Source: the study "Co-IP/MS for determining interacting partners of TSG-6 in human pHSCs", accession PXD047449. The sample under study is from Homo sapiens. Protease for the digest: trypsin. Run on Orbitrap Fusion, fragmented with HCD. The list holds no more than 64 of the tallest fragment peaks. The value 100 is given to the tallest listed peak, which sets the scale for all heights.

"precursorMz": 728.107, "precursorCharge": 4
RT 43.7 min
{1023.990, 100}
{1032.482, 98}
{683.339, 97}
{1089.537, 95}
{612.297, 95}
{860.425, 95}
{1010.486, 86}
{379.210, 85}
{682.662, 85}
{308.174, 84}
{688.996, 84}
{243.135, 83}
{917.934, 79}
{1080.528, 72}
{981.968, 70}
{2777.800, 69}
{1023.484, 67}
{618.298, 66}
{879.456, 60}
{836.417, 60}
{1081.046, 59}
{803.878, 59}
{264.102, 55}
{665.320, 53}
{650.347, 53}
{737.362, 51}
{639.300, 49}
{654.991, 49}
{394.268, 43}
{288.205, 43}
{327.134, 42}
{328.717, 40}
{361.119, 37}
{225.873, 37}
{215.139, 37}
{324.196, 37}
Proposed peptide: VAHAKEENLSMHQMLDQTLLELNNM
Match confidence: 90%
Not ruled out: nothing close
Elemental formula: C122H201N35O41S3
Calculated mass: 2908.3881 Da
Share of listed intensity explained: 49%
Order taken from the database: V1-H3, K5-M14, L19-N23, N24-M25
Interpreted peaks:
| m/z | ion |
|---|---|
| 264.102 | y2 |
| 308.174 | b3 |
| 379.210 | b4 |
| 803.878 | b14 2+ |
| 860.425 | b15 2+ |
| 917.934 | b16 2+ |
| 612.297 | b16 3+ |
| 981.968 | b17 2+ |
| 1032.482 | b18 2+ |
| 361.119 | y3-NH3 |
| 665.320 | b12-H2O 2+ |
| 1023.484 | b18-H2O 2+ |
| 1023.990 | b18-NH3 2+ |
| 1080.528 | b19-NH3 2+ |
| 215.139 | int. TL |
| 243.135 | int. LE |